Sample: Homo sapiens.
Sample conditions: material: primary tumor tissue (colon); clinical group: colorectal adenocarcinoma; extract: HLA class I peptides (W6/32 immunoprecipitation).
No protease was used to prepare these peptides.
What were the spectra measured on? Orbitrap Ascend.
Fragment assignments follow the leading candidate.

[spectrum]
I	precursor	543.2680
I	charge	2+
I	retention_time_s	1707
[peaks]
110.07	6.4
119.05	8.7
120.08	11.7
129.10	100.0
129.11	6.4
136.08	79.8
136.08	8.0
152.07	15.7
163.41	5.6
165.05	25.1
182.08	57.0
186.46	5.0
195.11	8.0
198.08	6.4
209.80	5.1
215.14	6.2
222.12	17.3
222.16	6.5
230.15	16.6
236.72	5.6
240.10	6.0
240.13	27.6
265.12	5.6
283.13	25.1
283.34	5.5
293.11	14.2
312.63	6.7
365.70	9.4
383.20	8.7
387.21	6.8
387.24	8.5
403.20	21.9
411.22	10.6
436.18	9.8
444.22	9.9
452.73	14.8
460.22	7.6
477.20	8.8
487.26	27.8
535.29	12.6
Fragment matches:
  182.08 y1 +Y
  283.13 y2 +T
  411.22 y3 +K
  240.13 b2 +[Gln->pyro-Glu]-QK
  403.20 b3 +Y
  460.22 b4 +G
  452.73 b8^2+
  265.12 y2-H2O
  222.12 b2-H2O
  444.22 b8-NH3^2+
  230.15 TK internal
  436.18 YGNT internal
  136.08 Imm-Y
Top hit: [Gln->pyro-Glu]-QKYGNTKTY
Posterior probability: 0.99
Modifications: cyclisation to pyroglutamate on the N-terminus | Formula: C49H72N12O16 | Mass error: +2.3 ppm | Explained intensity: 47% | Source protein: Gem-associated protein 5 (GEMIN5, Q8TEQ6) | Protein positions: 1491-1499 | Protein's organism: Homo sapiens | Observed mass: 1084.521 Da